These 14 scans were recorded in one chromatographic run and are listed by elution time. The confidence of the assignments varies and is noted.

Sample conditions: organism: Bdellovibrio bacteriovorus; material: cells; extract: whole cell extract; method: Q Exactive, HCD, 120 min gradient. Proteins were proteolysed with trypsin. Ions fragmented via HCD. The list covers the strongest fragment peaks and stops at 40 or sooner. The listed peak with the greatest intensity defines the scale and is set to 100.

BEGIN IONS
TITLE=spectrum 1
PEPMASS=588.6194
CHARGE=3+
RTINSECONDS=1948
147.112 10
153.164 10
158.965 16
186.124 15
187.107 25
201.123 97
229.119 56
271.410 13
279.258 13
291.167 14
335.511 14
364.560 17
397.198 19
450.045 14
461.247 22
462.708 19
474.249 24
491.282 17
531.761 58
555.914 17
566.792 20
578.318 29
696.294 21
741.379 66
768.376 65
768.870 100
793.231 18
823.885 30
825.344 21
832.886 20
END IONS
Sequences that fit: {"VEGKEDHEVYSGK(+58.01)TK": "70%"}
Fragment matches: 147.11 = y1; 186.12 = internal-GK; 201.12 = a2; 229.12 = b2; 462.71 = b8++; 474.25 = y4-NH3; 491.28 = y4; 578.32 = y5; 741.38 = y6; 768.38 = y13++; 823.89 = y14-H2O++; 832.89 = y14++

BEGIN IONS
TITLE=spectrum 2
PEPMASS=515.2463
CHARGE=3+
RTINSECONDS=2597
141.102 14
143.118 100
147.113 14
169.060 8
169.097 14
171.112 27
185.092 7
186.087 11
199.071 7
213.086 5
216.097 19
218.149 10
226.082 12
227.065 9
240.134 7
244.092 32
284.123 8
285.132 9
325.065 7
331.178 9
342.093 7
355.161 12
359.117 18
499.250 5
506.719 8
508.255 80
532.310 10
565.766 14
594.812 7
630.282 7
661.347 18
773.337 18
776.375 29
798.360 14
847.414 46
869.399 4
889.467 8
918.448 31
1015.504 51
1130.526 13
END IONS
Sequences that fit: {"GLNEDPAADEK(+57.02)EAK": "70%"}
Fragment matches: 141.10 = internal-PA-CO; 143.12 = a2; 147.11 = y1; 169.10 = internal-PA; 171.11 = b2; 185.09 = internal-DP-CO; 213.09 = internal-DP; 216.10 = internal-NE-CO; 218.15 = y2; 226.08 = internal-NE-H2O; 240.13 = internal-PAA; 244.09 = internal-NE; 284.12 = internal-DPA; 331.18 = y5++; 355.16 = internal-DPAA; 359.12 = internal-NED; 499.25 = y9-H2O++; 508.26 = y9++; 532.31 = y4; 565.77 = y10++; 630.28 = y11++; 661.35 = y5; 776.38 = y6; 847.41 = y7; 918.45 = y8; 1015.50 = y9; 1130.53 = y10

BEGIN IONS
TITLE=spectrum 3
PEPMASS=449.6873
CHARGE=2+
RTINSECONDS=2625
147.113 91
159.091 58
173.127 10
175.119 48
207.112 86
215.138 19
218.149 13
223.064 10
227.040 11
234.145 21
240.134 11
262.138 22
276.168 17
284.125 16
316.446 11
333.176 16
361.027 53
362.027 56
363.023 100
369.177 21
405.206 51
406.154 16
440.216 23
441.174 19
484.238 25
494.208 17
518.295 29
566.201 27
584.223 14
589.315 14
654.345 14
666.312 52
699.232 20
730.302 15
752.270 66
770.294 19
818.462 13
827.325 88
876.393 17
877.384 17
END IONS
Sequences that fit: {"AGWNDADK plus a sodium ion in place of a proton (+21.982 Da), site not determined": "90%"}
Fragment matches: 147.11 = y1; 159.09 = W immonium; 262.14 = y2; 333.18 = y3; 441.17 = precursor-NH3++; 566.20 = b5; 584.22 = y5; 752.27 = b7; 770.29 = y6; 827.33 = y7

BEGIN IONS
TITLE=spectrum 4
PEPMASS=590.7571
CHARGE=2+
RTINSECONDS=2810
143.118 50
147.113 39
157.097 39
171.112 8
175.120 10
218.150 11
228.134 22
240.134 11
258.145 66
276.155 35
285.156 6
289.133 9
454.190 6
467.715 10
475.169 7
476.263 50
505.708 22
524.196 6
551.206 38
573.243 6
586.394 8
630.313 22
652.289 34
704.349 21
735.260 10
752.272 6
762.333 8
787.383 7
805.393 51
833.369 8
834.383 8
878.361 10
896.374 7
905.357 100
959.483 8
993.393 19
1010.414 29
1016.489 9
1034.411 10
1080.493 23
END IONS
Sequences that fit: {"GLNEDPAADEK + a sodium ion in place of a proton (+21.982 Da) (site open)": "90%"}
Fragment matches: 143.12 = a2; 147.11 = y1; 171.11 = b2; 228.13 = internal-LN; 240.13 = internal-PAA; 258.15 = y2-H2O; 276.16 = y2; 285.16 = b3; 505.71 = y9++; 551.21 = b5; 630.31 = y6; 878.36 = y8-H2O; 896.37 = y8; 905.36 = b9; 993.39 = y9-NH3; 1010.41 = y9; 1034.41 = b10

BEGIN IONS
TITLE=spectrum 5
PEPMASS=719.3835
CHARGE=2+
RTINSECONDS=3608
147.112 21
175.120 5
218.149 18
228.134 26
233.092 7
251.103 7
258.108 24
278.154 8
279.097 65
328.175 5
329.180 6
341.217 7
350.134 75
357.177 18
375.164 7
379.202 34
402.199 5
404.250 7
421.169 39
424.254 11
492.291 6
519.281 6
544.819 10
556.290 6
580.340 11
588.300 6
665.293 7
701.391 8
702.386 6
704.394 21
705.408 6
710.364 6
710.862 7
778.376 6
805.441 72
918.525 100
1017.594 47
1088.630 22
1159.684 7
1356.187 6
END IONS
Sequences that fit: {"YDAAVITK(+57.02)DSVAK": "75%"}
Fragment matches: 147.11 = y1; 218.15 = y2; 251.10 = a2; 258.11 = internal-DAA; 279.10 = b2; 350.13 = b3; 357.18 = internal-DAAV; 402.20 = internal-TK(+57.02)D; 404.25 = y4; 421.17 = b4; 519.28 = y5; 544.82 = y10++; 580.34 = y11++; 704.39 = y6; 710.86 = precursor-NH3++; 805.44 = y7; 918.53 = y8; 1017.59 = y9; 1088.63 = y10

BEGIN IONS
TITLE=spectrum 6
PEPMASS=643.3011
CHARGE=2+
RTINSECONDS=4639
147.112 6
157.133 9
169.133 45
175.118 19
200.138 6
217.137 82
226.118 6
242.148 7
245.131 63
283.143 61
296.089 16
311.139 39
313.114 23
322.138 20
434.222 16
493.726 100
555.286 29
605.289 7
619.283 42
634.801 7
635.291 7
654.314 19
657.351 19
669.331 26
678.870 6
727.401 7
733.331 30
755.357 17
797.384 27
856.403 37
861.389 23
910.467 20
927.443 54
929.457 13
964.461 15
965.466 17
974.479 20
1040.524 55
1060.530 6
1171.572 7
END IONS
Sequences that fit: {"FYIQNPEM(+15.99)AR as its M+1 isotope": "90%"}
Calculated monoisotopic mass: 1283.5969 Da | Share of listed intensity explained: 28%
Fragment matches: 175.12 = y1; 283.14 = a2; 311.14 = b2; 555.29 = y5-CH4SO; 619.28 = y5; 669.33 = y6-CH4SO; 733.33 = y6; 861.39 = y7; 974.48 = y8

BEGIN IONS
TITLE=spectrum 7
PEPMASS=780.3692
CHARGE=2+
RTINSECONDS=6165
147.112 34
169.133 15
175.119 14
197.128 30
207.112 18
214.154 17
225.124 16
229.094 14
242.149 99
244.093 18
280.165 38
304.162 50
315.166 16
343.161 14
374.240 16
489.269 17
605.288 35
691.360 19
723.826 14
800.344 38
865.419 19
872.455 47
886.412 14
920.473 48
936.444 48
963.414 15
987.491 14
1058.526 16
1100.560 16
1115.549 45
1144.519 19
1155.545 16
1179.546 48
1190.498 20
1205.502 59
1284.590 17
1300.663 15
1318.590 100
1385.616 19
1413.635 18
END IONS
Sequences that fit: {"IQIGNAYPFEEEK with a sodium ion in place of a proton (+21.982 Da) (unlocalised)": "90%"}
Fragment matches: 147.11 = y1; 214.15 = a2; 225.12 = b2-NH3; 242.15 = b2; 723.83 = y12++; 800.34 = y6; 963.41 = y7; 987.49 = b9-NH3; 1155.55 = b10; 1205.50 = y10; 1284.59 = b11; 1318.59 = y11; 1413.64 = b12

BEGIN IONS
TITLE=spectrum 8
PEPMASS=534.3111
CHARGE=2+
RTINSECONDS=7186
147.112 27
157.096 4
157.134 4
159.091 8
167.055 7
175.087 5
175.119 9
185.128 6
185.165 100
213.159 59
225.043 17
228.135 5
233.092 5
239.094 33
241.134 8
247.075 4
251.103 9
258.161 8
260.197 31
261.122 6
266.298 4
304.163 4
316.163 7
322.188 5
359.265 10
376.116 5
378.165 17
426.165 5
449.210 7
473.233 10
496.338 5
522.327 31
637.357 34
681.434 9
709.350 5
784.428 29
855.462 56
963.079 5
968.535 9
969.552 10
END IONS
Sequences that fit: {"VLAFN(+0.98)YVLK": "99%"}
Calculated monoisotopic mass: 1066.6063 Da | Share of listed intensity explained: 68%
Fragment matches: 147.11 = y1; 157.13 = internal-LA-CO; 185.13 = internal-LA; 185.17 = a2; 213.16 = b2; 260.20 = y2; 359.27 = y3; 378.17 = internal-N(+0.98)YV; 426.17 = internal-FN(+0.98)Y; 522.33 = y4; 637.36 = y5; 709.35 = b6; 784.43 = y6; 855.46 = y7; 968.54 = y8

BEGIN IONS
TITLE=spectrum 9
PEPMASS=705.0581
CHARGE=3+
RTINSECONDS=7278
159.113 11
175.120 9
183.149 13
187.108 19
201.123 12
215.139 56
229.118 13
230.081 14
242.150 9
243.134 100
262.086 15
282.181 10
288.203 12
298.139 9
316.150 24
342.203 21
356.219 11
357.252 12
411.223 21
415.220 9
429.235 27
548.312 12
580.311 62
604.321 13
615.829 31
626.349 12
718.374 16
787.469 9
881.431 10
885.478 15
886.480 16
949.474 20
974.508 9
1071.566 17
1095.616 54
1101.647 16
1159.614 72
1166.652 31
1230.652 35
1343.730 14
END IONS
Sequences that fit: {"IEVSVELIAPIAM(+15.99)EK(+57.02)ELR": "70%"}
Fragment matches: 159.11 = internal-VS-CO; 175.12 = y1; 187.11 = internal-VS; 201.12 = internal-EV-CO; 215.14 = a2; 229.12 = internal-EV; 243.13 = b2; 282.18 = internal-IAP; 288.20 = y2; 298.14 = internal-EVS-H2O; 316.15 = internal-EVS; 342.20 = b3; 356.22 = internal-ELI; 411.22 = b4-H2O; 415.22 = internal-EVSV; 429.24 = b4; 548.31 = y9-CH4SO++; 580.31 = y9++; 615.83 = y10++; 885.48 = y7-CH4SO; 886.48 = y15++; 949.47 = y7; 1095.62 = y9-CH4SO; 1159.61 = y9; 1166.65 = y10-CH4SO; 1230.65 = y10; 1343.73 = y11

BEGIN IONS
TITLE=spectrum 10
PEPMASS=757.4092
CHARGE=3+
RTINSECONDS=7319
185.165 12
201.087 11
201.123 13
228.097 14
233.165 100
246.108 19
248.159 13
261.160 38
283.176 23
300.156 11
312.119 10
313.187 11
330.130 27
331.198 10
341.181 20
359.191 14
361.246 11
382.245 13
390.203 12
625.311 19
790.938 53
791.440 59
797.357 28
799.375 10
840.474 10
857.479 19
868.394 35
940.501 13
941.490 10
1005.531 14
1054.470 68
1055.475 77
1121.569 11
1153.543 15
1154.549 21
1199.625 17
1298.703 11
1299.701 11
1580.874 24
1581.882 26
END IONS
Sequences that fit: {"FIEAEVPGKVENVSFYVLTK as its M+1 isotope": "90%"}
Calculated monoisotopic mass: 2268.2042 Da | Share of listed intensity explained: 52%
Fragment matches: 233.17 = a2; 248.16 = y2; 261.16 = b2; 283.18 = internal-PGK; 300.16 = internal-AEV; 312.12 = internal-EAE-H2O; 330.13 = internal-EAE; 361.25 = y3; 382.25 = internal-VPGK; 390.20 = b3; 790.94 = y14++; 791.44 = y14++ 13C; 840.47 = y15++; 857.48 = y7; 1199.63 = b11; 1298.70 = y11; 1299.70 = y11 13C; 1580.87 = y14; 1581.88 = y14 13C

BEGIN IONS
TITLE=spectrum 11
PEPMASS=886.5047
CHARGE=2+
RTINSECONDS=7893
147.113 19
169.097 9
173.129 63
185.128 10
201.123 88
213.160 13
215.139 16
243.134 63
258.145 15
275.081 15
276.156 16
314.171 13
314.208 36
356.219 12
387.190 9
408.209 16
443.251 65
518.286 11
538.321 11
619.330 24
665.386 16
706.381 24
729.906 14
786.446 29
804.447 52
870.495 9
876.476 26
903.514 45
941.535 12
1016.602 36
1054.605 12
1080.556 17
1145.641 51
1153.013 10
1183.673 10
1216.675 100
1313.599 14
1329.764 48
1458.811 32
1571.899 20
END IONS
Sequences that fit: {"TVLEIAELVK(+57.02)TLEEK": "75%"}
Fragment matches: 147.11 = y1; 173.13 = a2; 185.13 = internal-IA; 201.12 = b2; 213.16 = internal-VL; 215.14 = internal-TL; 243.13 = internal-LE; 258.15 = y2-H2O; 276.16 = y2; 314.17 = internal-EIA; 314.21 = b3; 356.22 = internal-LEI; 387.19 = y3-H2O; 443.25 = b4; 518.29 = y4; 538.32 = b5-H2O; 619.33 = y5; 665.39 = y11++; 729.91 = y12++; 786.45 = y13++; 804.45 = y6; 903.51 = y7; 1016.60 = y8; 1145.64 = y9; 1216.68 = y10; 1329.76 = y11; 1458.81 = y12; 1571.90 = y13

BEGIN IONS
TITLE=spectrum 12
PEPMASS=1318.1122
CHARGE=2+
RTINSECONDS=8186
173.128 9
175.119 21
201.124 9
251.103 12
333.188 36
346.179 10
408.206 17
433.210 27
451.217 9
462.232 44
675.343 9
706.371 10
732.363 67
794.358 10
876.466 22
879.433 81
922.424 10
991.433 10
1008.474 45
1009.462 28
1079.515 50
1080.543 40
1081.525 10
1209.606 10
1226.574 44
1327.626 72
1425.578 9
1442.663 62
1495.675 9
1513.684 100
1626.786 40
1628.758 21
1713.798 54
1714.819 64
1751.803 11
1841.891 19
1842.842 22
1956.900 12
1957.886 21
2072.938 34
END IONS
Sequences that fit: {"LSYSLDDQSLADTFAEFGNVESAR": "99%"}
Calculated monoisotopic mass: 2634.2086 Da | Share of listed intensity explained: 75%
Fragment matches: 173.13 = a2; 175.12 = y1; 201.12 = b2; 251.10 = internal-SY; 333.19 = y3; 346.18 = b3-H2O; 433.21 = b4-H2O; 451.22 = b4; 462.23 = y4; 675.34 = y6; 732.36 = y7; 794.36 = b7; 879.43 = y8; 922.42 = b8; 991.43 = b9-H2O; 1008.47 = y9; 1009.46 = b9; 1079.52 = y10; 1226.57 = y11; 1327.63 = y12; 1442.66 = y13; 1495.68 = y14-H2O; 1513.68 = y14; 1626.79 = y15; 1713.80 = y16; 1841.89 = y17; 1956.90 = y18

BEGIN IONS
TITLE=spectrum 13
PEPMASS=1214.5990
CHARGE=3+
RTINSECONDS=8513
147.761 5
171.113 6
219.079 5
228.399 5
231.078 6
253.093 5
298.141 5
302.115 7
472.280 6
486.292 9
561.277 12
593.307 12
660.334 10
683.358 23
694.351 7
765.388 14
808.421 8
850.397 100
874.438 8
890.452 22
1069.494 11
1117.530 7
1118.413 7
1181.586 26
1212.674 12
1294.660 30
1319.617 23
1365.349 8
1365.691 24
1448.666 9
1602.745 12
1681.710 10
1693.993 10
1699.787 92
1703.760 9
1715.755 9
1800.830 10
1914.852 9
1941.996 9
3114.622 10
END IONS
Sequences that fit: {"DHGALVTASTDLLAM(+15.99)TLLTPPGEWGADMVVGNSQR as its M+2 isotope": "90%"}
Calculated monoisotopic mass: 3638.7709 Da | Share of listed intensity explained: 71%
Fragment matches: 219.08 = internal-AM(+15.99); 253.09 = b2; 561.28 = y5; 593.31 = b6; 660.33 = y6; 683.36 = b14++; 694.35 = b7; 765.39 = b8; 850.40 = y16++; 890.45 = y8; 1181.59 = b12; 1294.66 = b13; 1319.62 = y12; 1365.69 = b14; 1448.67 = y13; 1602.75 = y15; 1699.79 = y16; 1800.83 = y17

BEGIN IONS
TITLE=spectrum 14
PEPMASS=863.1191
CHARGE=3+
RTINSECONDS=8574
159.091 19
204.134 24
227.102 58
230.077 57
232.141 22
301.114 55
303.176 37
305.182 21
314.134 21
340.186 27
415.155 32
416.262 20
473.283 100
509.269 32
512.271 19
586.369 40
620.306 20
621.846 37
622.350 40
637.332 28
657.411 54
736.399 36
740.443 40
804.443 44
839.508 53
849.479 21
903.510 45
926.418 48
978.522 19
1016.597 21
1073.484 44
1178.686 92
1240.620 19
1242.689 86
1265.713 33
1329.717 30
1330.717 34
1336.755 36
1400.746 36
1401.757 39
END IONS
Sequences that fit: {"NDANPETLAFIASPEIVM(+15.99)ALGLAGR as its M+1 isotope": "90%"}
Calculated monoisotopic mass: 2585.3159 Da | Share of listed intensity explained: 84%
Fragment matches: 227.10 = internal-PE; 230.08 = b2; 232.14 = y2; 301.11 = b3; 303.18 = y3; 314.13 = internal-SPE; 340.19 = internal-PEI; 415.16 = b4; 416.26 = y4; 473.28 = y5; 512.27 = internal-PETLA; 586.37 = y6; 621.85 = y12++; 622.35 = y12++ 13C; 657.41 = y7; 740.44 = y8-CH4SO; 804.44 = y8; 839.51 = y9-CH4SO; 903.51 = y9; 926.42 = b9; 1016.60 = y10; 1073.48 = b10; 1178.69 = y12-CH4SO; 1242.69 = y12; 1265.71 = y13-CH4SO; 1329.72 = y13; 1330.72 = y13 13C; 1336.76 = y14-CH4SO; 1400.75 = y14; 1401.76 = y14 13C